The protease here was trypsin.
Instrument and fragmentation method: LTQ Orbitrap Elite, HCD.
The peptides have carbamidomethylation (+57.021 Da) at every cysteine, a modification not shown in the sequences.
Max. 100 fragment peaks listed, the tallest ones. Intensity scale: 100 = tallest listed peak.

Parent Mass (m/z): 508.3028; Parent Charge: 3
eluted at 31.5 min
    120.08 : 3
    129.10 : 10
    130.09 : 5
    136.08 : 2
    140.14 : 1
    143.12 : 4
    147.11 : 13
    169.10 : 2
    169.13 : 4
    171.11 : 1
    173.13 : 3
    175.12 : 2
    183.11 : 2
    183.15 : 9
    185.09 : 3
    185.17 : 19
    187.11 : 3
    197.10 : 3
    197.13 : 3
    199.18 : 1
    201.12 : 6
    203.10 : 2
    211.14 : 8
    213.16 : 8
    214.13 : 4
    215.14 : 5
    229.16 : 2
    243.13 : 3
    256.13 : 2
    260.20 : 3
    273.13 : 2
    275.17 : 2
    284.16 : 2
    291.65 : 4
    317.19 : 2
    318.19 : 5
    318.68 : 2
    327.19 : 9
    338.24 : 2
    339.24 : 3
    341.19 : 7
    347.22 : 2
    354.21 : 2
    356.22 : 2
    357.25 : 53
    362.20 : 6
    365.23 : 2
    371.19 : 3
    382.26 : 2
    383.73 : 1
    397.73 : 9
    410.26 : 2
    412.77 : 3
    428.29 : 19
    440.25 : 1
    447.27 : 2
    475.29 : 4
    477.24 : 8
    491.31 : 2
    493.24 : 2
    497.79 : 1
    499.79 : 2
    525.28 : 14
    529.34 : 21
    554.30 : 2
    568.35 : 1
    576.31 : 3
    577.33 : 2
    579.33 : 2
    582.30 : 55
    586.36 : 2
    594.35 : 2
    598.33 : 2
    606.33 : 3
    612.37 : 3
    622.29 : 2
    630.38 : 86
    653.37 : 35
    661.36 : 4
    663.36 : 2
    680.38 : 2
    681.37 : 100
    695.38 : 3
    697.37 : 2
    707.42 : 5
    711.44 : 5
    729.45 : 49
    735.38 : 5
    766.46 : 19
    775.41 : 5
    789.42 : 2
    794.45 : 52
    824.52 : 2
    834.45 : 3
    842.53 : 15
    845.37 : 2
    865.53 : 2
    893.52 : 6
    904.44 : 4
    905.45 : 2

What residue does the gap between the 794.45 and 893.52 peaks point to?
The difference is 99.07, which corresponds to valine (V), residue mass 99.07.

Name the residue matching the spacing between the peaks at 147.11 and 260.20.
Observed difference: 113.09. Matching residue: leucine or isoleucine (L/I). Residue mass: 113.08.

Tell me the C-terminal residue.
Lysine, i.e. K.

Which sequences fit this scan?
GRPVDGVLVTTAPIK
Probability: 99%

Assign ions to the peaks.
129.10 y1-H2O+, 130.09 y1-NH3+, 147.11 y1+, 169.10 internal AP, 169.13 internal PV-CO, 173.13 internal VT-CO, 183.11 internal VT-H2O, 183.15 internal PI-CO, 185.09 internal TT-H2O, 185.17 internal VL-CO, 197.10 b2-NH3+, 197.13 internal PV, 201.12 internal VT, 203.10 internal TT, 211.14 internal PI, 213.16 internal VL, 214.13 b2+, 260.20 y2+, 291.65 b6++, 339.24 y3-H2O+, 341.19 b7++, 356.22 y7-H2O++, 357.25 y3+, 365.23 y7++, 371.19 internal VDGV, 397.73 b8++, 412.77 y8-H2O++, 428.29 y4+, 447.27 b9++, 497.79 b10++, 525.28 b5+, 529.34 y5+, 554.30 a6+, 582.30 b6+, 612.37 y6-H2O+, 630.38 y6+, 653.37 a7+, 663.36 b7-H2O+, 680.38 b14-NH3++, 681.37 b7+, 711.44 y7-H2O+, 729.45 y7+, 766.46 a8+, 794.45 b8+, 824.52 y8-H2O+, 842.53 y8+, 865.53 a9+, 893.52 b9+

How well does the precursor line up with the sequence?
The calculated m/z is 508.3032, so the error is -0.9 ppm.

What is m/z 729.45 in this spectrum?
m/z 729.45 corresponds to y7+, i.e. the last 7 residues (VTTAPIK), charge 1+.

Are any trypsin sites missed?
Zero missed sites.

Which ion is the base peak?
That peak, m/z 681.37, is b7+: the first 7 residues (GRPVDGV), charge 1+.